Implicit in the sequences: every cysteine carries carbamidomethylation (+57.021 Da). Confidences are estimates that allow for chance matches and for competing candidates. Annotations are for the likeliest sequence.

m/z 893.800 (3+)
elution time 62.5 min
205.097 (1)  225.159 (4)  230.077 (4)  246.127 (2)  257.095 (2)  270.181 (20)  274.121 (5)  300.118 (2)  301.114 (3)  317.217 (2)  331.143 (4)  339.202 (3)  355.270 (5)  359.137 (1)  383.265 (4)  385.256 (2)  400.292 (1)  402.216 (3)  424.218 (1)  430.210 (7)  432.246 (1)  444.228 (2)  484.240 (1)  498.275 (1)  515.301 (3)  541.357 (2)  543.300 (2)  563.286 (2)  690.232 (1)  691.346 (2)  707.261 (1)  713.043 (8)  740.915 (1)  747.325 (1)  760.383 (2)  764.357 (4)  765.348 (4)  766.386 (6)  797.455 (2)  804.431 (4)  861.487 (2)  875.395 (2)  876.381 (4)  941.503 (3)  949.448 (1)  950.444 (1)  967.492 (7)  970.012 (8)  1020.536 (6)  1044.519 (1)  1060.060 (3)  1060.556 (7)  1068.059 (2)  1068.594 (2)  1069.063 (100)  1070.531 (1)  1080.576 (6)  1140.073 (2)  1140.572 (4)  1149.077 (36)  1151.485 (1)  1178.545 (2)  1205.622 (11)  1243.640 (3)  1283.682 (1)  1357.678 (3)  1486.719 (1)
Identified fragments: 246.13 LC-CO internal; 270.18 b3+; 274.12 LC internal; 355.27 a4+; 359.14 CPT internal; 383.27 b4+; 385.26 y3+; 430.21 GVLC internal; 515.30 a5+; 541.36 y4+; 543.30 b5+; 740.92 y12++; 797.46 y13++; 861.49 y14++; 941.50 y15++; 970.01 y16++; 1020.54 y17++; 1060.06 y18-H2O++; 1060.56 y18-NH3++; 1069.06 y18++; 1140.07 y19-H2O++; 1140.57 y19-NH3++; 1149.08 y19++; 1205.62 y20++
Proposed peptide: LGVLCPTGCQLQEALLQQERPIR - fairly high
PTMs: only the fixed ones
Formula: C114H195N35O35S2
Share of listed intensity explained: 69%
Cleavages seen: 11 of 22
Protein: Fibrinogen beta chain (FGB, P02675)
Organism: Homo sapiens
Stretches of unproven order: L1-V3, Q12-E19, P21-R23

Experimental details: Species: Homo sapiens. Experimental condition: material: serum antibodies; clinical group: pemphigus; extract: desmoglein affinity-purified (bound) fraction; method: LC-MS/MS, Q Exactive Plus. Peptide fragmentation: HCD.